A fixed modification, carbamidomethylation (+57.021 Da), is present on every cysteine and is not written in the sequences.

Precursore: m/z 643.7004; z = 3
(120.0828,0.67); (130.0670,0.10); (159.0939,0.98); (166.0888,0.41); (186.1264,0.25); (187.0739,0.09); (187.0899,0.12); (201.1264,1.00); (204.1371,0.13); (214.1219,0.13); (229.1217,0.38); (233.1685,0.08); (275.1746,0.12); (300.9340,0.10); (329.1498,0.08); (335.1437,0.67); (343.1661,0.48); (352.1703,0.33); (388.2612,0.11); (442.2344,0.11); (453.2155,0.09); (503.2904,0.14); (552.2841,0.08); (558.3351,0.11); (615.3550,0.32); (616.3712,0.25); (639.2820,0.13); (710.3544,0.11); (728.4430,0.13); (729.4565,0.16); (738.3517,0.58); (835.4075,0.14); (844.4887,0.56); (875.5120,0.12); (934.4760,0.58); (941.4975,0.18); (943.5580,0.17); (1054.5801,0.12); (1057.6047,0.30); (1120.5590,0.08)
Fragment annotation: {"120.08": "immonium F", "186.13": "y2-H2O", "204.14": "y2", "558.34": "y6", "615.36": "y7", "728.44": "y8", "875.51": "y9", "941.50": "b9", "1054.58": "b10"}
ID: DPARPIGSFIFLGPTGVGK 0.90
PTMs: none; Precursor error: +14.2 ppm; Bond coverage: 6 of 18; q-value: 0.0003; Measured neutral mass: 1928.079 Da; Order taken from the database: D1-F9, P14-V17, G18-K19
Likely interfering peptide: DINVDIIDLAGK/2 at m/z 643.36, with b2 229.12, y3 275.17, b3 343.17, y4 388.26, b4 442.23, y5 503.29, y6 616.37, y7 729.46, y8 844.49, y9 943.56, y10 1057.60

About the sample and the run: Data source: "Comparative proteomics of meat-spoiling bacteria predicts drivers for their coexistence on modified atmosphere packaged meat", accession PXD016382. Sample conditions: material: bacterial cells; medium: meat simulation medium; time: exponential growth phase. Protein digestion was performed with trypsin. How were the spectra acquired? On Q Exactive HF-X, using HCD.